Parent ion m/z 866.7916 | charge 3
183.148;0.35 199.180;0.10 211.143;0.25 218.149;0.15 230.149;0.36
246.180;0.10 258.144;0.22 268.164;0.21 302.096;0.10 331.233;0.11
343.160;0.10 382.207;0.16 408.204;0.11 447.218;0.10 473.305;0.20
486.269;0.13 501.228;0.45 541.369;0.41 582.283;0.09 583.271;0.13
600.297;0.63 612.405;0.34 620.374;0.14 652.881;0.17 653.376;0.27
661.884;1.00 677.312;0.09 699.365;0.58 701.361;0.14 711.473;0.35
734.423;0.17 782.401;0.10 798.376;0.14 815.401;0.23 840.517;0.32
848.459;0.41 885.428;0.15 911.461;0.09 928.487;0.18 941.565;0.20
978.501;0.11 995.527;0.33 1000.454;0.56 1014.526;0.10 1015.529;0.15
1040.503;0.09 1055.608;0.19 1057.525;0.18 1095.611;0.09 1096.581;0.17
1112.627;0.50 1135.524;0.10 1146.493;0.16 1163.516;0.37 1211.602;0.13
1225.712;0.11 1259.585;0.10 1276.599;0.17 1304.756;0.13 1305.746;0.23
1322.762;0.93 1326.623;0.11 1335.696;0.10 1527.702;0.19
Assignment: [Carbamidomethyl]-SLGGEVVGEDYLPLGNTEVAPIIAK
ID confidence: possible, 40%
Not ruled out: SLGGE[Carbamidomethyl]VVGEDYLPLGNTEVAPIIAK (unlikely, 20%)
Same sequence; the site is what is uncertain.
Measured neutral mass: 2597.353 Da
Marked peaks (top candidate): 661.884 [y13^2], 1322.762 [y13], 600.297 [b6], 699.365 [b7], 1000.454 [b10], 1112.627 [y11], 501.228 [b5], 848.459 [y16-H2O^2], 541.369 [y5], 1163.516 [b11], 230.149 [a2], 183.148 [LP-CO internal], 711.473 [y7], 612.405 [y6], 840.517 [y8], 653.376 [y13-NH3^2], 211.143 [LP internal], 1305.746 [y13-NH3], 258.144 [b2], 268.164 [PLG internal], 941.565 [y9], 1055.608 [y10], 1276.599 [b12], 652.881 [y13-H2O^2], 382.207 [PLGN internal], 885.428 [b9], 218.149 [y2], 1304.756 [y13-H2O], 331.233 [y3], 1225.712 [y12], 302.096 [GED internal], 343.160 [GGEV internal], 1135.524 [a11], 582.283 [b6-H2O]

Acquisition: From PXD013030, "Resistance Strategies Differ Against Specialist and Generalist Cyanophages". The sample: organism: Synechococcus; treatment: cyanophage infection. The digest was prepared with trypsin. For these measurements the instrument was Q Exactive and fragmentation was done by HCD.